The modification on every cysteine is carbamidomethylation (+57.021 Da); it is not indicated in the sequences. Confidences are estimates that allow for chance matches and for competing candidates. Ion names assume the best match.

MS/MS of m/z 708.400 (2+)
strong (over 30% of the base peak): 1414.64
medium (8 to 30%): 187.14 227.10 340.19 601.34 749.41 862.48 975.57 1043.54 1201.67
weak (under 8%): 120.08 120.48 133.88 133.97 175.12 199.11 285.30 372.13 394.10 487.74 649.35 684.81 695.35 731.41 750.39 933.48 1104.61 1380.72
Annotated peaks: y1 +R 175.12; y6 749.41; y7 +L 862.48; y8 +L 975.57; y9 +E 1104.61; y10 +P 1201.67; y10^2 601.34; a2 187.14; IPE internal 340.19
Candidates:
- TIPELLTTLVCR: high
Formula: C62H110N16O19S; Theoretical neutral mass: 1414.7854 Da; Explained intensity: 34%; Protein: Armadillo repeat-containing protein 8 (LOC113498001, A0A7E5VZA6); Protein positions: 231-242; Organism: Trichoplusia ni; Precursor neutral mass: 1414.785 Da

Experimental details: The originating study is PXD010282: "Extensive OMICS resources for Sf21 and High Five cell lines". The study's record names Spodoptera frugiperda and Trichoplusia ni. Sample conditions: strain: High Five; material: cells; extract: tryptic peptides, high pH reversed-phase prefractionated; method: MaxQuant Andromeda peak list, HCD FTMS. The sample was digested using trypsin. The peak lists were processed by MaxQuant, which moves fragments of known charge to their 1+ m/z.